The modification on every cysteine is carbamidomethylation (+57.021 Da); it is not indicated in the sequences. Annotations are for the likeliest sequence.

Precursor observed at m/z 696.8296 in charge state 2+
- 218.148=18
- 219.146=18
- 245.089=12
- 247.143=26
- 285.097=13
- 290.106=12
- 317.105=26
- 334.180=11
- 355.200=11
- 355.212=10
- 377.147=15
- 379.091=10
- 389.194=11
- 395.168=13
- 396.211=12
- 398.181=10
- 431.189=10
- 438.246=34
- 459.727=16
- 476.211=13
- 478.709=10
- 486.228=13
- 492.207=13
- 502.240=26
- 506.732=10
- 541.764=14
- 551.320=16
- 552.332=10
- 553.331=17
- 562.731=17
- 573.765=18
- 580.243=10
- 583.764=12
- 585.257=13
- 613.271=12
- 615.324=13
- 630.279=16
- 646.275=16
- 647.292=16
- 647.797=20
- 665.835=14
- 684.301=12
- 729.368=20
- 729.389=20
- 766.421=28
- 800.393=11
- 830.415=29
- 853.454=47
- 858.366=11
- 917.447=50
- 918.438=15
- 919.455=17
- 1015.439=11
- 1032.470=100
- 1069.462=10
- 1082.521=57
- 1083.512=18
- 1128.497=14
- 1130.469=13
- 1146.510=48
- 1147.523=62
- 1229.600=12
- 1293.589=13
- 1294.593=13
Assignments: 218.15 [y(2)]; 219.15 [a(2)]; 247.14 [b(2)]; 317.11 [int. NDS]; 355.21 [y(3)]; 377.15 [int. FND]; 398.18 [int. IM(ox)H]; 438.25 [y(4)-CH4SO]; 476.21 [b(4)]; 502.24 [y(4)]; 541.76 [y(10)-CH4SO^2]; 573.77 [y(10)^2]; 615.32 [y(5)]; 646.28 [b(6)-H2O]; 647.29 [y(11)^2]; 647.80 [y(11)^2 isotope]; 729.37 [y(6)]; 766.42 [y(7)-CH4SO]; 830.42 [y(7)]; 917.45 [y(8)]; 1015.44 [y(9)-NH3]; 1032.47 [y(9)]; 1082.52 [y(10)-CH4SO]; 1128.50 [y(10)-H2O]; 1146.51 [y(10)]; 1147.52 [y(10) isotope]; 1293.59 [y(11)]; 1294.59 [y(11) isotope]
Best match: VFNDSTNIM(ox)HAK
Assignment confidence: almost certain
PTMs: oxidation on M9
Calculated monoisotopic mass: 1391.6503 Da
Precursor error: -4.1 ppm
Matched intensity: 60%
Backbone bonds with an ion: 10 of 11
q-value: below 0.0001
Protein's organism: Mus musculus
Residues whose order the peaks leave open: A11-K12

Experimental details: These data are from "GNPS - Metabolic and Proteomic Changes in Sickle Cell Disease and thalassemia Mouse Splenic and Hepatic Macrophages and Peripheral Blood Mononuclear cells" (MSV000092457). The sample was sourced from Mus musculus. The study asks how macrophage metabolism and proteome are reprogrammed in two mouse models of beta-globin disorders: Berkeley sickle cell mice (Berk-ss) and beta-thalassemia mice (Hbbth3/+). Both are compared with background C57BL6/J mice. Spleen macrophages, liver macrophages and peripheral blood mononuclear cells were profiled by metabolomics and proteomics. Sample conditions: material: spleen macrophages; health: beta-thalassemia; genotype: Hbbth3/+ (heterozygous beta1/beta2 globin deletion). Proteins were cut into peptides with trypsin. Tandem mass spectra were obtained on timsTOF Pro 2.